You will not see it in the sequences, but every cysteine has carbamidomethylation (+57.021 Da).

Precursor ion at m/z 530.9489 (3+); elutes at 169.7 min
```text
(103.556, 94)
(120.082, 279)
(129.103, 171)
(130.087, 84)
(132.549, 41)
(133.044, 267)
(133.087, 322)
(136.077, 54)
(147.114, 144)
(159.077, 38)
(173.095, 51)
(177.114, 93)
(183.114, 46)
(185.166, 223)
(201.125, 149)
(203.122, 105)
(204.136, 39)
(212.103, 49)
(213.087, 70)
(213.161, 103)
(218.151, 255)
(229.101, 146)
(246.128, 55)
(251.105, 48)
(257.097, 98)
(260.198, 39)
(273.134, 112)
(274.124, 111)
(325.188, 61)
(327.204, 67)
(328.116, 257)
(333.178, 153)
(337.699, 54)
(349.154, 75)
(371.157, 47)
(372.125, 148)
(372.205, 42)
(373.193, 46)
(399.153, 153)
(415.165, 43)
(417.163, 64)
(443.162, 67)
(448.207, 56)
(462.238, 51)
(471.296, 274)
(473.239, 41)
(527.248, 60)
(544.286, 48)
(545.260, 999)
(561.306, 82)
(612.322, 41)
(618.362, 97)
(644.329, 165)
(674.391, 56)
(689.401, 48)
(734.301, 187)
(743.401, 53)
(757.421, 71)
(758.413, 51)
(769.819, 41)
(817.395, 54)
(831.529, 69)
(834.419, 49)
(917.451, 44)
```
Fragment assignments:
ion	m/z
y1 +K	147.114
y2 +A	218.151
y3 +D	333.178
y4 +D	448.207
y5 +P	545.260
y5++	273.134
y6 +V	644.329
y7 +L	757.421
y8 +C	917.451
b2 +IV	213.161
b3 +N	327.204
b5 +SF	561.306
b6 +L	674.391
b7 +C	834.419
y1-H2O	129.103
y1-NH3	130.087
y2-NH3	201.125
y5-H2O	527.248
b7-NH3	817.395
a2	185.166
PD internal	213.087
LC-CO internal	246.128
LC internal	274.124
PDD internal	328.116
NSF internal	349.154
CLV internal	373.193
PDDA internal	399.153
NSFL internal	462.238
immonium F	120.082
immonium C(cam)	133.044
Candidates:
1. IVNSFLCLVPDDAK: secure, 99%
Formula: C71H115N17O22S
Error: +7.9 ppm
Share of listed intensity explained: 62%
Bonds covered: 11 of 13
Organism: Homo sapiens
Measured neutral mass: 1589.825 Da

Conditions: Sample origin: Homo sapiens. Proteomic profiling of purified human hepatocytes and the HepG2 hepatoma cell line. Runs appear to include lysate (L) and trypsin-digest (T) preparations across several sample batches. Conditions of this sample: method: Q Exactive, LC-MS/MS. The protein sample was treated with trypsin for digestion. These are HCD spectra.